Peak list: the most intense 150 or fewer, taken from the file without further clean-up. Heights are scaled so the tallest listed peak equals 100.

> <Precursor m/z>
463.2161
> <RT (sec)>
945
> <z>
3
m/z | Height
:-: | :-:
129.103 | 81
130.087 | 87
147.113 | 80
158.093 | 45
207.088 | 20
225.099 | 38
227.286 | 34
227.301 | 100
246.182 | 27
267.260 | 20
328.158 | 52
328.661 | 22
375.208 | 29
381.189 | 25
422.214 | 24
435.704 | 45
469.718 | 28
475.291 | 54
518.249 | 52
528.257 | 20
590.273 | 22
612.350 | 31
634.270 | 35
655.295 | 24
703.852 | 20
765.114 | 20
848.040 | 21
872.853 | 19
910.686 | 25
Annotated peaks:
y1 +K 147.113
y5 634.270
y7^2 +HV 435.704
b2 +HS 225.099
b4 +VG 381.189
b5 +H 518.249
b6^2 +H 328.158
y1-18 129.103
y1-17 130.087
b2-18 207.088
b6^2 iso1 328.661
Best hit: HSVGHHVNEEDK
Confidence: secure, 99%
Modifications: none
Calculated mass: 1386.6276 Da
Mass error: -0.8 ppm
Intensity explained: 49%
Bonds covered: 6 of 11
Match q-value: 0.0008
Precursor neutral mass: 1386.626 Da
Residues whose order the peaks leave open: H1-S2, V3-G4, N8-D11

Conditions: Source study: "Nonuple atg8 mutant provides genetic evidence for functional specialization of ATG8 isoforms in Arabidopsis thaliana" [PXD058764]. Sample from Arabidopsis thaliana. Sample details: strain: Col-0; material: seedlings, 7-day-old; extract: streptavidin pull-down of biotinylated proteins, on-bead trypsin digest. The digest was prepared with trypsin. Fragmentation by HCD; spectra measured on Orbitrap Exploris 480.